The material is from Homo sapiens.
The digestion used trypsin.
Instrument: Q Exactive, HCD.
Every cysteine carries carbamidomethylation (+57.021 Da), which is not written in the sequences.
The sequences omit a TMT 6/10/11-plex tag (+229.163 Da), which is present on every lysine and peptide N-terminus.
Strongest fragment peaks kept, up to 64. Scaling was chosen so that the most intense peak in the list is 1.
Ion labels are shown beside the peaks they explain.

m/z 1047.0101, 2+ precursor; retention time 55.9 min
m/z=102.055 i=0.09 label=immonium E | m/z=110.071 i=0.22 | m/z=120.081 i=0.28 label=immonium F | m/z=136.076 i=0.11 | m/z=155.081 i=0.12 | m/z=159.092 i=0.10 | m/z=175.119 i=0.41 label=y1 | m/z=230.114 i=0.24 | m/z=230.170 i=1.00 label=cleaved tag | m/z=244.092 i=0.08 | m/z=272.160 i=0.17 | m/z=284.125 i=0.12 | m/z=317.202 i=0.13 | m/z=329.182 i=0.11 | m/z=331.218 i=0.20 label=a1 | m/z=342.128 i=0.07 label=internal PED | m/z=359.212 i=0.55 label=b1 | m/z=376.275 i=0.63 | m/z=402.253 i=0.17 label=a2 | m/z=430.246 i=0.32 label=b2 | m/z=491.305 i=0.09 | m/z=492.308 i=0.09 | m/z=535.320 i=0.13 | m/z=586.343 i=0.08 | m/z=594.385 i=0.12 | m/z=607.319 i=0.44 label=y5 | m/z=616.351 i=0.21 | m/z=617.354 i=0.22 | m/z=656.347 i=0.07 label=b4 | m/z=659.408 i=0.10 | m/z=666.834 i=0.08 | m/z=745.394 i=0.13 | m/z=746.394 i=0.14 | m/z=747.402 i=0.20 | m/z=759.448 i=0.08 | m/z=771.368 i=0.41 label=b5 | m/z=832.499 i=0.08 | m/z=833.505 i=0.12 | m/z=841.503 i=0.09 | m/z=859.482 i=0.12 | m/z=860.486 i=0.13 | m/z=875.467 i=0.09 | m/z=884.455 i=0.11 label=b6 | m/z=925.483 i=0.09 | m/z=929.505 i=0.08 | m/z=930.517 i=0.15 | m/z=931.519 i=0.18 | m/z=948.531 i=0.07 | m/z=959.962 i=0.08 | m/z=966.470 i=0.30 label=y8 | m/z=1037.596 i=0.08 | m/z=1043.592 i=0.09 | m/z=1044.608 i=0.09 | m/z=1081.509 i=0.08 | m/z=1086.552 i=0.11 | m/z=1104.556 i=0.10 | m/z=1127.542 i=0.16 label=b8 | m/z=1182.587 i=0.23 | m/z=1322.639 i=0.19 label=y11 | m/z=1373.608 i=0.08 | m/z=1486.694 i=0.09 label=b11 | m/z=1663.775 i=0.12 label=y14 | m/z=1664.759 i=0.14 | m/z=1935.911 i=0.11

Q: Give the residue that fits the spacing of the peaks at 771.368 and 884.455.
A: The match is leucine or isoleucine (L/I): gap 113.087, residue mass 113.084.

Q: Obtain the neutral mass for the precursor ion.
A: Subtract 1.00728 from the m/z and multiply the result by 2: 2092.006 Da.

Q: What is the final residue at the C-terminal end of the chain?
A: Arginine, R.

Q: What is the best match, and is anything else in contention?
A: EAPEDIQDLMDIFGDR [99%]

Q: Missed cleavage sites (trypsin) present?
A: No.

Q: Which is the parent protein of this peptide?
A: GTPase IMAP family member 4 (GIMAP4, Q9NUV9), residues 170 to 185.

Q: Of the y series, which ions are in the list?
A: y1, y5, y8, y11 and y14.